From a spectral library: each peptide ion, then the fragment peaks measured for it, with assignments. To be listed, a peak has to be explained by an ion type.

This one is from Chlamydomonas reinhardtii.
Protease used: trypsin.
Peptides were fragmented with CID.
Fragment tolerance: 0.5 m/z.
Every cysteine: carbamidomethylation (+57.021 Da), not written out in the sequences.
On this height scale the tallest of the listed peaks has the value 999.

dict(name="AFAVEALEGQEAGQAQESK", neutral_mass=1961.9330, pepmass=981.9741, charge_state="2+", peakList=[(491.24,135,"y(4)"),(562.28,387,"y(5)"),(702.35,226,"b(7)"),(747.31,650,"y(7)"),(748.28,145,"y(7)+i"),(818.39,535,"y(8)"),(819.42,117,"y(8)+i"),(831.42,484,"b(8)"),(888.45,120,"b(9)"),(947.41,360,"y(9)"),(948.46,142,"y(9)+i"),(1016.53,159,"b(10)"),(1075.56,171,"y(10)"),(1132.55,999,"y(11)"),(1133.53,375,"y(11)+i"),(1145.55,412,"b(11)"),(1146.55,178,"b(11)+i"),(1216.62,436,"b(12)"),(1217.58,161,"b(12)+i"),(1261.56,477,"y(12)"),(1262.56,208,"y(12)+i"),(1374.74,224,"y(13)"),(1401.68,428,"b(14)"),(1402.67,277,"b(14)+i"),(1445.72,159,"y(14)"),(1472.71,328,"b(15)"),(1473.69,148,"b(15)+i"),(1600.82,231,"b(16)"),(1601.80,147,"b(16)+i"),(1729.78,236,"b(17)"),(1730.82,144,"b(17)+i")])
Est. probability: 99%